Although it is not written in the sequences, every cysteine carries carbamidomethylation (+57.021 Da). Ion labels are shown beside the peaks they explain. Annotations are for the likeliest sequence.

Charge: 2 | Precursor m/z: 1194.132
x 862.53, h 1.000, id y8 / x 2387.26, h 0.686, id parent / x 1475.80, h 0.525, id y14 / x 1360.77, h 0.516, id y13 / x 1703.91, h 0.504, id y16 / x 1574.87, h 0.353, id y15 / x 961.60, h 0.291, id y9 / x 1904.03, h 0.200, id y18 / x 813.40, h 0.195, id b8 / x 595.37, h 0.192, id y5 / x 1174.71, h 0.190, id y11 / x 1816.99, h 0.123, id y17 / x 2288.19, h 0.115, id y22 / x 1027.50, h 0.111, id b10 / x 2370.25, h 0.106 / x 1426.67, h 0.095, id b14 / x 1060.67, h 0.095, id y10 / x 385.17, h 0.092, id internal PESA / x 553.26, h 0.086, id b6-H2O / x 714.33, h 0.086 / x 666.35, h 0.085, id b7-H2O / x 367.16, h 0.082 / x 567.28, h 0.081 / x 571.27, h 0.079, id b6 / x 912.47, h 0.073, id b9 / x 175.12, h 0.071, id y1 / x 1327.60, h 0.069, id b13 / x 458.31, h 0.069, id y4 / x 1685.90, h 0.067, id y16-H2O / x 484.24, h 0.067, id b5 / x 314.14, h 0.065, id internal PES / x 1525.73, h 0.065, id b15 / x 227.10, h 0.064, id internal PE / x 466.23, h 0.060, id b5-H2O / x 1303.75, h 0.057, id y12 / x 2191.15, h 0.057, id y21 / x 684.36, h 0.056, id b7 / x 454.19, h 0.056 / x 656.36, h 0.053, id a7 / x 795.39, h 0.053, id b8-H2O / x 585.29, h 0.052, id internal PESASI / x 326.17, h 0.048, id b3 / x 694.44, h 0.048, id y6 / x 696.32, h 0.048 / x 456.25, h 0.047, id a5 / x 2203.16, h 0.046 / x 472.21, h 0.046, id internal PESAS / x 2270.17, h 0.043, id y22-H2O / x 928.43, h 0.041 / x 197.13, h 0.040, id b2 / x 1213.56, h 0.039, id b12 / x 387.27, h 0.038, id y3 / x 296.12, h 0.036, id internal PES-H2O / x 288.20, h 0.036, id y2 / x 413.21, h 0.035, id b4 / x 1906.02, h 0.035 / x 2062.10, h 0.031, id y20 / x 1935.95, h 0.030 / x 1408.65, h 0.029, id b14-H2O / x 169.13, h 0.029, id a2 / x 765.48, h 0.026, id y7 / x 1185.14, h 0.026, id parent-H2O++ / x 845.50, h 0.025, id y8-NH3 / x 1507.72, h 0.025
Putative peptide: VPESASIEVDGENVVPAVHAVLR - confident
Matched intensity: 92%; Backbone bonds with an ion: 22 of 22; Organism: Streptomyces rimosus; Neutral mass: 2386.249 Da; Order not fixed by the main ion series: none

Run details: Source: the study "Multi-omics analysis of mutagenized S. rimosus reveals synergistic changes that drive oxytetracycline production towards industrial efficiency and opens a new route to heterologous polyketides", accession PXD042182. Organism of origin: Streptomyces rimosus subsp. rimosus. Experimental condition: material: cells. The protease here was trypsin. Analysis was carried out on Q Exactive HF. Processing: isotope clusters collapsed and converted to charge 1; other peaks left as measured.